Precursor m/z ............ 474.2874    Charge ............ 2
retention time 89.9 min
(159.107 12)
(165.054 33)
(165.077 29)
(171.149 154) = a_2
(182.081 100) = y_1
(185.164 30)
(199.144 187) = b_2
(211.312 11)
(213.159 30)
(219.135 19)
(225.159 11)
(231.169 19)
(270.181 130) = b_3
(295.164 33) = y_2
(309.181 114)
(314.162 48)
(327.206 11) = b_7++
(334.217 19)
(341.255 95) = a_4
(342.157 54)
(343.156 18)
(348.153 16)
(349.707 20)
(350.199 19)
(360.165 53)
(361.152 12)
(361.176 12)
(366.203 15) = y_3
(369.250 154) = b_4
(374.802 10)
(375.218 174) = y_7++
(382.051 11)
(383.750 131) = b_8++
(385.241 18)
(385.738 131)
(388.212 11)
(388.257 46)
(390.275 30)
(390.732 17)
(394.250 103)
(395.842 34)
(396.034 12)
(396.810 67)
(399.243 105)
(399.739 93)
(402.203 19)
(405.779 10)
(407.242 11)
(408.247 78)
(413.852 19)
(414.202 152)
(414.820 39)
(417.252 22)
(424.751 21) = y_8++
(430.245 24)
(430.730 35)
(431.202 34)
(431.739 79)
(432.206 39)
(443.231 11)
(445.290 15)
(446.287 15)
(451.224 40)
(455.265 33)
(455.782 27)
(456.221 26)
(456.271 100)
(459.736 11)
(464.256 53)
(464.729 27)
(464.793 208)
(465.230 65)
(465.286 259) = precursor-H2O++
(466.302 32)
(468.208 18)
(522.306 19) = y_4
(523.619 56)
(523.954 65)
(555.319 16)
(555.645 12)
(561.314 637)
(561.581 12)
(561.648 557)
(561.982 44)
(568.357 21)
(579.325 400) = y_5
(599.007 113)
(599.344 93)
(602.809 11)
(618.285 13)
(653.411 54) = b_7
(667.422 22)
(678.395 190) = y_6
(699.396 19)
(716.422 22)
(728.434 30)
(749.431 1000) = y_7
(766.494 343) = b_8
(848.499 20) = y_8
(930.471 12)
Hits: {"VVAVGRALY": "almost certain, 99%"}
Theoretical neutral mass: 946.5600 Da
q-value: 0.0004
Source protein: DNA damage-binding protein 1 (DDB1, Q16531)
Order taken from the database: none

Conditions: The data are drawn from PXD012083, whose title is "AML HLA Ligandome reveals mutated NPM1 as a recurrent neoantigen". In terms of species, the sample is from Homo sapiens. Sample details: material: peripheral blood mononuclear cells; clinical group: acute myeloid leukemia; extract: HLA-bound peptides (immunoprecipitation). These peptides were analyzed without prior protease digestion. Fragmentation by CID.